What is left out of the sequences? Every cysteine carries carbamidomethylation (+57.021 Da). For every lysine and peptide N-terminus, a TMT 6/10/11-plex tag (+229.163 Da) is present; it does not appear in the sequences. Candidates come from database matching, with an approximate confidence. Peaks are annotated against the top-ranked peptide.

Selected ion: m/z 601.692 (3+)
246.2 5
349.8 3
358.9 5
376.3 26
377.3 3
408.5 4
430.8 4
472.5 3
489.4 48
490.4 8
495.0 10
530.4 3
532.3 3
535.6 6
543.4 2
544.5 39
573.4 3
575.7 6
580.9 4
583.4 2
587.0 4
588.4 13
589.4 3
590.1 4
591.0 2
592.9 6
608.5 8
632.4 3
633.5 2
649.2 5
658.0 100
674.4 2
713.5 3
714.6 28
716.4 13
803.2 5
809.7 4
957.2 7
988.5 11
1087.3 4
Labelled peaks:
| m/z | ion |
|---|---|
| 376.3 | y1 +K |
| 489.4 | y2 +L |
| 588.4 | y3 +V |
| 716.4 | y4 +Q |
| 573.4 | b3 +EIT |
| 674.4 | b4 +T |
| 803.2 | b5 +E |
| 430.8 | b6^2 +G |
| 988.5 | b7 +Q |
| 495.0 | b7^2 |
| 1087.3 | b8 +V |
| 544.5 | b8^2 |
| 608.5 | b9^2 +Q |
| 658.0 | b10^2 +V |
| 714.6 | b11^2 +L |
| 377.3 | y1+i |
| 490.4 | y2+i |
| 589.4 | y3+i |
Sequence: EITTEGQVQVLK 0.99
Bond coverage: 9 of 11
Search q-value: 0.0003
Organism: Homo sapiens
Neutral mass: 1802.054 Da
Stretches of unproven order: E1-T3

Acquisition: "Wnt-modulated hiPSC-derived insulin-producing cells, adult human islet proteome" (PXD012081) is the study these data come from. Organism(s): Homo sapiens. Cells and islets lysed, FASP digestion, TMT 11-plex labelling, offline basic pH reversed-phase fractionation into 12 fractions; nanoLC (Accucore C18, 2.5 h gradient) on Orbitrap Fusion with multi-notch SPS-MS3 quantification. Conditions of this sample: run type: fraction series; material: hiPSC-derived pancreatic endocrine cells and adult pancreatic islets (mixed in TMT pool); extract: basic pH reversed-phase peptide fraction. Cleaved with trypsin. MS/MS on Orbitrap Fusion, fragmentation by CID. Fragment masses are of low resolution, good to about 0.5 m/z.